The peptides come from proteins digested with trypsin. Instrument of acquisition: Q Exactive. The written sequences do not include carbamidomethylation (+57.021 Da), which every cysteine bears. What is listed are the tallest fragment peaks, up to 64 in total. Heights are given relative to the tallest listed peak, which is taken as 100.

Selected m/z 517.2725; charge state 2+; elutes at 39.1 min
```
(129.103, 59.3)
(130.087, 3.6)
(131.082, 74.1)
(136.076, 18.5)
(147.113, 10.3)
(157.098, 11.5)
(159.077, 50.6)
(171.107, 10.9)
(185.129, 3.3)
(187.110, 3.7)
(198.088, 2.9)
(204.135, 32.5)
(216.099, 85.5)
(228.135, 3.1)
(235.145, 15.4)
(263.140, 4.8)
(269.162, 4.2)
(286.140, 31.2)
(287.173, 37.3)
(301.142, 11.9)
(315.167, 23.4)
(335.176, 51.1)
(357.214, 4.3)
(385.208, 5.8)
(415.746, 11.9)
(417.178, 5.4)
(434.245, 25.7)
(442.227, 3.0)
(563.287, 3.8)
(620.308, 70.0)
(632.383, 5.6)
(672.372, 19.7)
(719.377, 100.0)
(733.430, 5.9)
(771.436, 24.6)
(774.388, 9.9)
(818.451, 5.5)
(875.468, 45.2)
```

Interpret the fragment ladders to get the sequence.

Charge 2+ and m/z 517.2725 put the neutral mass of the precursor at 1032.530 Da.

We read the y series from the C-terminus, starting from water plus a proton (19.018):
y1 147.113: +128.095 = K
y2 204.135: +57.022 = G
y3 335.176: +131.041 = M
y4 434.245: +99.069 = V
y5 563.287: +129.042 = E
y6 620.308: +57.021 = G
y7 719.377: +99.069 = V
y8 818.451: +99.074 = V
y9 875.468: +57.017 = G
From the last y ion to the whole peptide (MH+): 158.07 = tentatively A + S, or G + T, order unknown

Take a proton (1.007) as the start and read the b series from the N-terminus:
b2 159.077: +158.070 = tentatively A + S, or G + T, order unknown
b3 216.099: +57.022 = G
b4 315.167: +99.068 = V

What the steps support is [158.070 Da]GVVGEVMGK; they leave the rest open.

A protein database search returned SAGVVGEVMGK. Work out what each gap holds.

158.070 Da is SA, whose residues add up to 158.069.
Peptide mass: 1032.527 Da (calculated).

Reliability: confident, 99%
Fragment matches: 129.103 -> y1-H2O+, 130.087 -> y1-NH3+, 131.082 -> a2+, 147.113 -> y1+, 157.098 -> int GV, 159.077 -> b2+, 187.110 -> y2-NH3+, 198.088 -> b3-H2O+, 204.135 -> y2+, 216.099 -> b3+, 228.135 -> int AGV, 286.140 -> int VGE, 287.173 -> a4+, 315.167 -> b4+, 335.176 -> y3+, 385.208 -> int VVGE, 417.178 -> int GEVM, 434.245 -> y4+, 563.287 -> y5+, 620.308 -> y6+, 719.377 -> y7+, 818.451 -> y8+, 875.468 -> y9+